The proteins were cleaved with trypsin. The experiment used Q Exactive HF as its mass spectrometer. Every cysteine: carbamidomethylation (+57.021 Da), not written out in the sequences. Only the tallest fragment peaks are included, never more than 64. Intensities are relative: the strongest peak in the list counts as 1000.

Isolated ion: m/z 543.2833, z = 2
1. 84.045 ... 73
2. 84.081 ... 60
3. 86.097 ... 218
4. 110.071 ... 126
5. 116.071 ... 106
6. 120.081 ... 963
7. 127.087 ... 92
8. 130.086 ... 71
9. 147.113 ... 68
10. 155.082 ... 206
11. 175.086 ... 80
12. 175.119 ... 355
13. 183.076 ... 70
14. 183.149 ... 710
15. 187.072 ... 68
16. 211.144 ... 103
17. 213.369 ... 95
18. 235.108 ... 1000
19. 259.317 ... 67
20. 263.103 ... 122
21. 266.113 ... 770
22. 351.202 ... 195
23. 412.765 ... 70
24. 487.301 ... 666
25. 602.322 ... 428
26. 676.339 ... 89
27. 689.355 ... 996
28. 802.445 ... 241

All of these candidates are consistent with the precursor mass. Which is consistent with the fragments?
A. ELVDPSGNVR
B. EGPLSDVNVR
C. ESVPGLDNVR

B - EGPLSDVNVR. The b and y ion matches total 1 for A, 6 for B and 1 for C.

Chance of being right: 0.99
Explained peaks: 84.045 = immonium E-18, 86.097 = immonium L/I, 127.087 = GP-28 internal, 155.082 = GP internal, 175.119 = y1, 183.149 = PL-28 internal, 187.072 = b2, 211.144 = PL internal, 266.113 = b3-18, 487.301 = y4, 602.322 = y5, 689.355 = y6, 802.445 = y7